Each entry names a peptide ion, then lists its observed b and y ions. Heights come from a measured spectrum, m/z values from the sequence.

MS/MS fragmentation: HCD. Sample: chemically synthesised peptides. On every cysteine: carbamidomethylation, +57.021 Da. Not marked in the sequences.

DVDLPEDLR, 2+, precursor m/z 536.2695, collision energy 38
175.119	32	y1
215.103	58	b2
288.203	85	y2
315.166	17	y5++
330.130	55	b3
403.230	12	y3
532.273	5	y4
629.325	100	y5
742.409	26	y6
857.436	43	y7

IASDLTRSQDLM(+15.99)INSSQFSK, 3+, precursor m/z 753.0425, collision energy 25
147.113	3	y1
185.128	30	b2
234.145	5	y2
272.160	3	b3
342.172	1	y6++
381.213	5	y3
387.187	5	b4
455.735	3	y8++
486.759	1	b9++
500.271	3	b5
509.272	2	y4
529.253	7	y9++
544.273	11	b10++
585.795	5	y10++
596.304	5	y5
600.815	6	b11++
601.319	4	b6
643.308	1	y11++
674.332	20	b12++
683.336	11	y6
707.338	1	y12++
730.874	4	b13++
750.854	1	y13++
757.420	4	b7
787.896	3	b14++
797.379	30	y7
828.904	6	y14++
831.412	2	b15++
844.452	1	b8
879.428	18	y15++
910.463	22	y8
935.970	12	y16++
938.957	1	b17++
972.511	3	b9
993.483	13	y17++
1012.491	1	b18++
1037.000	100	y18++
1056.007	1	b19++
1057.498	12	y9
1072.518	36	y19++
1087.538	10	b10
1170.582	3	y10
1200.622	6	b11
1285.609	2	y11
1347.657	4	b12

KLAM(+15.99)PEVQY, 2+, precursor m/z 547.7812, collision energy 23
182.081	81	y1
242.186	2	b2
310.140	28	y2
313.223	4	b3
343.681	26	b6++
393.215	30	b7++
409.208	4	y3
457.244	46	b8++
460.259	39	b4
557.312	1	b5
635.304	25	y5
686.354	39	b6
782.339	3	y6
785.423	98	b7
853.376	1	y7
913.481	100	b8

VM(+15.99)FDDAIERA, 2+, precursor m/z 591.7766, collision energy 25
246.156	3	y2
247.111	39	b2
375.199	7	y3
394.180	5	b3
468.725	1	y8++
488.283	6	y4
509.206	3	b4
542.242	22	y9++
547.253	5	b9++
559.320	8	y5
624.233	3	b5
674.347	10	y6
695.271	2	b6
789.374	18	y7
808.355	1	b7
936.442	100	y8
1083.478	6	y9

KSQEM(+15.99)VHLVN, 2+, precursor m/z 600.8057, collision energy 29
133.061	16	y1
216.134	3	b2
232.129	15	y2
345.213	4	y3
428.703	88	b7++
473.235	3	b4
482.272	8	y4
485.245	100	b8++
534.779	78	b9++
581.341	2	y5
620.271	2	b5
719.339	9	b6
856.398	18	b7
969.482	12	b8
985.477	3	y8
1068.551	3	b9
1072.509	11	y9

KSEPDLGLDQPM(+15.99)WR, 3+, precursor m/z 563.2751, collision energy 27
173.092	1	b3++
175.119	7	y1
216.134	1	b2
279.132	1	b5++
303.147	35	y4++
335.674	2	b6++
345.177	12	b3
361.198	8	y2
364.185	6	b7++
367.176	2	y5++
420.727	4	b8++
424.690	3	y6++
442.230	1	b4
478.240	7	b9++
481.232	2	y7++
508.234	4	y3
509.742	1	y8++
557.257	18	b5
566.284	1	y9++
590.796	1	b11++
605.286	100	y4
664.314	1	b12++
670.341	15	b6
672.324	2	y11++
727.362	57	b7
733.345	15	y5
840.446	21	b8
848.372	21	y6
955.473	15	b9
961.456	1	y7
1018.477	2	y8
1083.532	6	b10

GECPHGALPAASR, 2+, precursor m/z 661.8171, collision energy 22
347.102	14	b3
440.243	26	y9++
488.770	100	y10++
501.278	51	y5
568.785	100	y11++
581.214	33	b5
614.362	25	y6
709.272	22	b7
742.421	48	y8
822.356	43	b8
879.480	9	y9
976.532	36	y10

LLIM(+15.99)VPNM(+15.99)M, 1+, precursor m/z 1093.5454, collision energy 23
227.175	1	b2
297.094	1	y2
340.259	1	b3
411.137	1	y3
487.295	6	b4
508.189	100	y4
586.363	33	b5
607.258	16	y5
683.416	2	b6
754.293	13	y6
797.459	2	b7
867.377	7	y7
944.494	9	b8
980.461	1	y8

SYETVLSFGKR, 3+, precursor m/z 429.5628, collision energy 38
175.119	49	y1
180.621	1	y3++
251.103	13	b2
254.156	5	y4++
297.672	7	y5++
303.214	4	y2
354.214	10	y6++
360.235	25	y3
380.145	1	b3
454.272	1	y8++
507.304	29	y4
594.336	100	y5
707.420	76	y6
806.488	20	y7
907.536	7	y8
984.467	2	b9

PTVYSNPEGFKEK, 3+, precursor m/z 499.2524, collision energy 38
147.113	49	y1
199.108	100	b2
276.155	24	y2
298.176	49	b3
304.674	5	y5++
404.250	31	y3
417.721	43	y7++
461.239	22	b4
548.271	13	b5
551.319	8	y4
608.340	100	y5
662.314	21	b6
737.383	33	y6
834.436	56	y7
948.479	6	y8
1035.510	11	y9
1198.574	11	y10